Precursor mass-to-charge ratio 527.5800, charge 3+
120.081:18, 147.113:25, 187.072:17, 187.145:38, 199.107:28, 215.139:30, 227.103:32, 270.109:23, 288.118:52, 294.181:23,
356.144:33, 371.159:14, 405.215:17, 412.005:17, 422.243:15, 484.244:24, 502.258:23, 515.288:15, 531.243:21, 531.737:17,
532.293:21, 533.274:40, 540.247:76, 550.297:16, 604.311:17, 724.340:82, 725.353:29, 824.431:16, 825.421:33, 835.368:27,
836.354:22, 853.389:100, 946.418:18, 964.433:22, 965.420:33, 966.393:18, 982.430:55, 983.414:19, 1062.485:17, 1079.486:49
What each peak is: {"120.081": "immonium F", "147.113": "y1+", "187.072": "b2+", "187.145": "int TL-CO", "199.107": "int TP", "215.139": "int TL", "227.103": "int PE", "270.109": "b3-H2O+", "288.118": "b3+", "294.181": "y2+", "356.144": "int PEE", "405.215": "y3-NH3+", "422.243": "y3+", "484.244": "b5-H2O+", "502.258": "b5+", "531.243": "y8-H2O++", "531.737": "y8-NH3++", "532.293": "y4-H2O+", "533.274": "y4-NH3+", "540.247": "y8++", "550.297": "y4+", "724.340": "y5+", "835.368": "y6-H2O+", "836.354": "y6-NH3+", "853.389": "y6+", "964.433": "y7-H2O+", "965.420": "y7-NH3+", "982.430": "y7+", "1079.486": "y8+"}
Rank 1: ADTLTPEEC(pam)QQFK
Confidence in the match: 90%
Alternative assignments: none found
Molecular formula: C67H105N17O25S
Theoretical neutral mass: 1579.7188 Da
Mass error: -0.4 ppm
Intensity explained: 82%
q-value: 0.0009

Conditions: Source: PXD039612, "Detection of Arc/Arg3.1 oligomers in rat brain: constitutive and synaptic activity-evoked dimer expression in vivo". The sample is from Rattus norvegicus. DSG-crosslinked tissue lysates immunoprecipitated (anti-Arc antibody or nanobody), SDS-PAGE, Coomassie-stained bands excised, in-gel trypsin digest; nanoLC C18 with Exploris 480, FAIMS (CV -45/-65 V), DDA. The digest was prepared with trypsin. Spectra from Orbitrap Exploris 480, fragmentation method HCD.